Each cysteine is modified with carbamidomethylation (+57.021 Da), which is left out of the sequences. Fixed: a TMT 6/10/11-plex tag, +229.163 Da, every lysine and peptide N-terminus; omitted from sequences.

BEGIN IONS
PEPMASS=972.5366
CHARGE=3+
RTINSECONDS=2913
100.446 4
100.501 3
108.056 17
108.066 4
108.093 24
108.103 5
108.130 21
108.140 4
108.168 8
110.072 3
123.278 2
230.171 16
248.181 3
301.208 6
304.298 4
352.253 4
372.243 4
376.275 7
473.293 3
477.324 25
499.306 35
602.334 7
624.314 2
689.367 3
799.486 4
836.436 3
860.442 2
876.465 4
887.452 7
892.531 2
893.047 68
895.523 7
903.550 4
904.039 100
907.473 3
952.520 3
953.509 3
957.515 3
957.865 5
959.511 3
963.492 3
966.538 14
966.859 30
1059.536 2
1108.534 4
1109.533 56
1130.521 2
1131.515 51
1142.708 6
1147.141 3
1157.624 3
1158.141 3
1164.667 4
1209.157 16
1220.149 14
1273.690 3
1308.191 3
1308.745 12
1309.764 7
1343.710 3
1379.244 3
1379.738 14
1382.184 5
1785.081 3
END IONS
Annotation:
376.28 y1
477.32 y2
1142.71 y9
1785.08 y14
893.05 y14++
1157.62 y19++
1308.19 y22++
301.21 b1
372.24 b2
473.29 b3
602.33 b4
689.37 b5
836.44 b6
907.47 b7
1131.52 b9
887.45 b14++
1220.15 b21++
966.54 parent-H2O+++
966.86 parent-NH3+++
230.17 whole tag
Likeliest peptide: AATESFASDPILYRPVAVALDTK plus a sodium ion in place of a proton (+21.982 Da), site not determined
Estimated confidence: very likely, 90%

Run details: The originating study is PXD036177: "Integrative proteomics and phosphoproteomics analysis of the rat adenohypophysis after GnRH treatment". Taxon: Rattus norvegicus. Experimental condition: material: adenohypophysis; multiplexed conditions: negative control and GnRH (gonadorelin) treated. Digestion of the proteins employed trypsin. Data were collected with HCD fragmentation on Q Exactive HF.